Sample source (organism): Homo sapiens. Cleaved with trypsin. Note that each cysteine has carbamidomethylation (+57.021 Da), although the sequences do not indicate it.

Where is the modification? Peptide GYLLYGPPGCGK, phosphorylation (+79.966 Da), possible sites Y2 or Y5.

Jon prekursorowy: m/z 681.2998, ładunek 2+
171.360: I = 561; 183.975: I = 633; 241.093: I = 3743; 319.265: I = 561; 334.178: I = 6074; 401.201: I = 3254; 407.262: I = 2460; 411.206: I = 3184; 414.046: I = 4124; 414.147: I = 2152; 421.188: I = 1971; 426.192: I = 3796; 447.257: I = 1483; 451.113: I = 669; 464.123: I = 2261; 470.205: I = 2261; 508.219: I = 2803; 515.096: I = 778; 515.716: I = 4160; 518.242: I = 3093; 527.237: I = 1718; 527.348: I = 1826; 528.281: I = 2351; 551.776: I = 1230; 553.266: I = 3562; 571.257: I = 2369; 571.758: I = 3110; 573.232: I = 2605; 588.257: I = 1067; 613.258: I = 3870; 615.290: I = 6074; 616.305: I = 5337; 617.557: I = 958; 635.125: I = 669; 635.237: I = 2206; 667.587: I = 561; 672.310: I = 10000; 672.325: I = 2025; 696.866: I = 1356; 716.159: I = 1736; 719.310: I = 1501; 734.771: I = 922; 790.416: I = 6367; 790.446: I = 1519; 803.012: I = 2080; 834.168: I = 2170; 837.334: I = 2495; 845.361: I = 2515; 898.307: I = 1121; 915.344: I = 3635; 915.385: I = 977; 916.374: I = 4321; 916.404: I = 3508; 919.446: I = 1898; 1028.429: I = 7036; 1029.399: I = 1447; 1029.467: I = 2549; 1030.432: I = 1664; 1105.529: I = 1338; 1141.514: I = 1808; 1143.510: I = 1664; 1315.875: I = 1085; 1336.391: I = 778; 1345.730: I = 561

Localization to Y5 is in line with b3 at 334.178, y8 at 915.344 and y9 at 1028.429; localization to Y2 is not. The peptide is GYLLY(+79.97)GPPGCGK; the site is Y5.

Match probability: 99%
Ion assignments:
- 672.31: y7
- 1028.43: y9
- 334.18: b3
- 615.29: y6
- 915.34: y8
- 571.76: y10 2+ 13C
- 518.24: y5
- 571.26: y10 2+
- 470.21: LLY(+79.97) internal
- 421.19: y4
- 1141.51: y10
- 447.26: b4
- 898.31: y8-NH3